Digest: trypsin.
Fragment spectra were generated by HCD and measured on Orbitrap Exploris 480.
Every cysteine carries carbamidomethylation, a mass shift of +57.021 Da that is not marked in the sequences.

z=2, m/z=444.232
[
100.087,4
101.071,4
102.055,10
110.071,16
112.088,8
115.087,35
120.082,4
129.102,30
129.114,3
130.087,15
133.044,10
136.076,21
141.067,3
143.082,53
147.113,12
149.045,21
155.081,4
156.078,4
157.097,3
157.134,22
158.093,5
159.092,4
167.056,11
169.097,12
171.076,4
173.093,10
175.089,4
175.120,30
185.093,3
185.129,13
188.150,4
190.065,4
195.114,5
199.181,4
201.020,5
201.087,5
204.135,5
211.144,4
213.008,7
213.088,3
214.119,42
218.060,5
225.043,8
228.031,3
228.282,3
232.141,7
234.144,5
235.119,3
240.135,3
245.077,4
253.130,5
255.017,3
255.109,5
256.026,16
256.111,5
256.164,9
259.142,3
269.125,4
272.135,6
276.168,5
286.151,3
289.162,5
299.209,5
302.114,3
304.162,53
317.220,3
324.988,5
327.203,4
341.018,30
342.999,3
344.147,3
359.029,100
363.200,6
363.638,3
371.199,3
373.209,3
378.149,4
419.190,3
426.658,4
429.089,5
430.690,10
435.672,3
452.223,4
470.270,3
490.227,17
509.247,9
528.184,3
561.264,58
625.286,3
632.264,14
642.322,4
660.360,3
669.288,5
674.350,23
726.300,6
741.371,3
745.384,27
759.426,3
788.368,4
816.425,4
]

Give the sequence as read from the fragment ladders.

The 2+ precursor at m/z 444.232 corresponds to a neutral mass of 886.449 Da.

Starting from water plus a proton (19.018), the y series reads from the C-terminus:
y1 175.120: +156.102 = R
y2 304.162: +129.042 = E
y3 419.190: +115.028 = D
y4 490.227: +71.037 = A
y5 561.264: +71.037 = A
y6 674.350: +113.086 = L/I
y7 745.384: +71.034 = A
y8 816.425: +71.041 = A
From the final y ion to the whole peptide (MH+): 71.03 = A

The b ladder begins at 1.007 (a proton) and is read from the N-terminus:
b2 143.082: +142.075 = a mass that would fit A + A
b3 214.119: +71.037 = A
b4 327.203: +113.084 = L/I

Peptide matched to the spectrum: AAALAADER, computed mass 886.451 Da. The steps do not tell L from I, so the letters chosen there are not shown by the ladders.

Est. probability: 99%
Peak labels: 175.120 -> y1, 304.162 -> y2, 419.190 -> y3, 490.227 -> y4, 561.264 -> y5, 674.350 -> y6, 745.384 -> y7, 816.425 -> y8, 143.082 -> b2, 214.119 -> b3, 327.203 -> b4, 158.093 -> y1-NH3, 286.151 -> y2-H2O, 115.087 -> a2, 299.209 -> a4, 256.164 -> internal AAL, 102.055 -> E immonium, 112.088 -> R-NH3 immonium, 129.114 -> R immonium